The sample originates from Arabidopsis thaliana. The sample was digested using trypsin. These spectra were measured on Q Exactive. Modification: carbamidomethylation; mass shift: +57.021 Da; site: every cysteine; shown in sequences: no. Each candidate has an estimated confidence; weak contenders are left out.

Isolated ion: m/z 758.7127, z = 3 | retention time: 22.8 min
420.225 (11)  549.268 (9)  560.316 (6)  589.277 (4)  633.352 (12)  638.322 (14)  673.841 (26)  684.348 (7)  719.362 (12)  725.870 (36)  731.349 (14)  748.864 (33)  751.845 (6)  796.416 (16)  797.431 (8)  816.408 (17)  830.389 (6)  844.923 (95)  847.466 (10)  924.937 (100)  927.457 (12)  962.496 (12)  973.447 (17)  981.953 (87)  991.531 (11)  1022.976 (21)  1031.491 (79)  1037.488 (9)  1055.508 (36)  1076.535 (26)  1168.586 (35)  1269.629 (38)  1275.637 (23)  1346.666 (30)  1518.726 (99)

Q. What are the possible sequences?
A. IVVNCGIGDAAQNDKGLEAAMK, 0.99

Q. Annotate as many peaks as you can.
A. 420.225 is y4, 549.268 is y5, 719.362 is y7, 847.466 is y8, 962.496 is y9, 1076.535 is y10, 1275.637 is y12, 638.322 is y12++, 1346.666 is y13, 673.841 is y13++, 731.349 is y14++, 1518.726 is y15, 816.408 is y16++, 844.923 is y17++, 924.937 is y18++, 981.953 is y19++, 1031.491 is y20++, 973.447 is y19-NH3++, 1022.976 is y20-NH3++, 796.416 is b8-NH3, 1055.508 is b21-H2O++

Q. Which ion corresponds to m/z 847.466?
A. m/z 847.466 is labelled y8, which refers to the last 8 residues (KGLEAAMK), charge 1+.

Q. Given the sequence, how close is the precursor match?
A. That is an error of +0.8 ppm, since the calculated m/z is 758.7121.

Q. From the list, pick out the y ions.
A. y4, y5, y7, y8, y9, y10, y12, y13, y14, y15, y16, y17, y18, y19 and y20.

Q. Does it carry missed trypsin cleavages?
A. Missed after K15; count 1.